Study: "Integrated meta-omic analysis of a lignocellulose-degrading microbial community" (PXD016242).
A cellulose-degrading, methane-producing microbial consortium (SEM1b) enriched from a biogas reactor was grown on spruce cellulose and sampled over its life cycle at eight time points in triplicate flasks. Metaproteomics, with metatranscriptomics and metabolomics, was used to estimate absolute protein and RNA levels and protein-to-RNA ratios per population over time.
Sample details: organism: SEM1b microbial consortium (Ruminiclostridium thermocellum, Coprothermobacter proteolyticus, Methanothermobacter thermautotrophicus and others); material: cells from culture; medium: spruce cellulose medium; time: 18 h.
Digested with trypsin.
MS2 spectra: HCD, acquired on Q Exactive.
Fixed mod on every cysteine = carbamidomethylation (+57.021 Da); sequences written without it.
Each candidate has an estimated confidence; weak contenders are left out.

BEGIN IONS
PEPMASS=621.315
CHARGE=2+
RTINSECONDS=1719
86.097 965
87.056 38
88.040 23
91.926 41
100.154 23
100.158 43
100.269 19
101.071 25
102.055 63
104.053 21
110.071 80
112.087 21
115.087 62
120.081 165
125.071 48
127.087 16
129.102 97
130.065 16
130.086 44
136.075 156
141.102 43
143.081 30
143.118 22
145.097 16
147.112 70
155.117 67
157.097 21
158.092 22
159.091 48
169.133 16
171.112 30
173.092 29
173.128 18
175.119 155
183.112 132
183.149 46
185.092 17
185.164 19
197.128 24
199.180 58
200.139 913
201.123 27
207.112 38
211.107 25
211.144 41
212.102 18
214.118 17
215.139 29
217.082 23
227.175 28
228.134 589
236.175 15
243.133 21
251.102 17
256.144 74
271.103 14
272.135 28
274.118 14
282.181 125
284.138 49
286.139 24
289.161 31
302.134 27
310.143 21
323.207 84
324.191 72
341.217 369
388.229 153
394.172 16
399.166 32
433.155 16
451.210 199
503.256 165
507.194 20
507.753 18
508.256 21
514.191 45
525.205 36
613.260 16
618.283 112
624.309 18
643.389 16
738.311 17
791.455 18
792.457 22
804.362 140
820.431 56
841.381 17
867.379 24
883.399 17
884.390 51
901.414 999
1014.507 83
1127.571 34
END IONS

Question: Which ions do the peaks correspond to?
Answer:
- 901.414: y7
- 86.097: imm. L/I
- 200.139: a2
- 228.134: b2
- 341.217: b3
- 451.210: y7^2
- 503.256: y4
- 175.119: y1
- 388.229: y3
- 804.362: y6
- 618.283: y5
- 323.207: b3-H2O
- 1014.507: y8
- 256.144: int(PW-CO)
- 324.191: b3-NH3
- 199.180: int(LL-CO)
- 884.390: y7-NH3
- 284.138: int(PW)
- 159.091: imm. W
- 183.149: int(LP-CO)
- 514.191: int(PWDD)
- 211.144: int(LP)
- 87.056: a1
- 399.166: int(PWD)
- 289.161: y2
- 272.135: y2-NH3
- 227.175: int(LL)
- 211.107: b2-NH3
- 88.040: imm. D
- 158.092: y1-NH3
- 508.256: y8^2+i
- 112.087: imm. R-NH3
- 507.753: y8^2
- 214.118: int(VN)
- 883.399: y7-H2O
- 394.172: y6-NH3^2
- 613.260: int(PWDDV)

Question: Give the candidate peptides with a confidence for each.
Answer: NLLPWDDVNR (almost certain)

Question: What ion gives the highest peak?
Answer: m/z: 901.414 | Ion: y7 | Description: the last 7 residues (PWDDVNR), charge 1+

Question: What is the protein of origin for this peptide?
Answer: Serine hydroxymethyltransferase (glyA, O27433, Methanothermobacter thermautotrophicus), residues 343 to 352.